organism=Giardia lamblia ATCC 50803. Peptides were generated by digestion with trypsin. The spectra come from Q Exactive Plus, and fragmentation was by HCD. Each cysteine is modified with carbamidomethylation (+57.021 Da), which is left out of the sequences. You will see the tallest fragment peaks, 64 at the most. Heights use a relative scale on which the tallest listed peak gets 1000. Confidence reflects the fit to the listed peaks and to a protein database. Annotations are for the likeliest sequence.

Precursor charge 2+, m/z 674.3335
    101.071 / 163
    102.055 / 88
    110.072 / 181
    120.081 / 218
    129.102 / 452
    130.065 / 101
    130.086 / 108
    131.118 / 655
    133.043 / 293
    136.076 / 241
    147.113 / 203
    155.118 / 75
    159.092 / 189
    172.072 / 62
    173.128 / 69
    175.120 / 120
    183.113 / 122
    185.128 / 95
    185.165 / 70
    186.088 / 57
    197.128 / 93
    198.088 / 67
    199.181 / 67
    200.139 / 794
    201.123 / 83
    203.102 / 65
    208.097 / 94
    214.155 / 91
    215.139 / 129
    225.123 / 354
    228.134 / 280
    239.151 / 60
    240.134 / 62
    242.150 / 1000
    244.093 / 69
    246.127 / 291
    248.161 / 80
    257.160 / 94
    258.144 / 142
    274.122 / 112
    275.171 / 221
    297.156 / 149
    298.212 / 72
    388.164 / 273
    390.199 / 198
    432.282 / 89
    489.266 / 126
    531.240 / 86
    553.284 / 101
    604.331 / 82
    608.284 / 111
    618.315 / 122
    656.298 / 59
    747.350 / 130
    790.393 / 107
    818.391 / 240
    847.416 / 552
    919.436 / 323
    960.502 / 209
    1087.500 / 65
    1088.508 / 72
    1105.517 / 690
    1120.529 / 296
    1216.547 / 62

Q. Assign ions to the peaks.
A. y1 +K (147.113) | y2 +T (248.161) | y4 +AL (432.282) | y6 +GD (604.331) | y8 +GE (790.393) | y9 +G (847.416) | y10 +I (960.502) | y11 +C (1120.529) | b2 +NI (228.134) | b3 +C (388.164) | y1-H2O (129.102) | y1-NH3 (130.086) | a2 (200.139) | GGE internal (244.093) | imm(E) (102.055) | imm(C(cam)) (133.043)

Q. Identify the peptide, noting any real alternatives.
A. NICIGGEGDALTK
Confidence in the match: confident, 99%
Probable second peptide in the scan: LQWTAEEVDQK, charge 2, m/z 673.83; its peaks: b2 (242.150) | y2 (275.171) | y3 (390.199) | y4 (489.266) | y6 (747.350) | y7 (818.391) | y8 (919.436) | y9 (1105.517)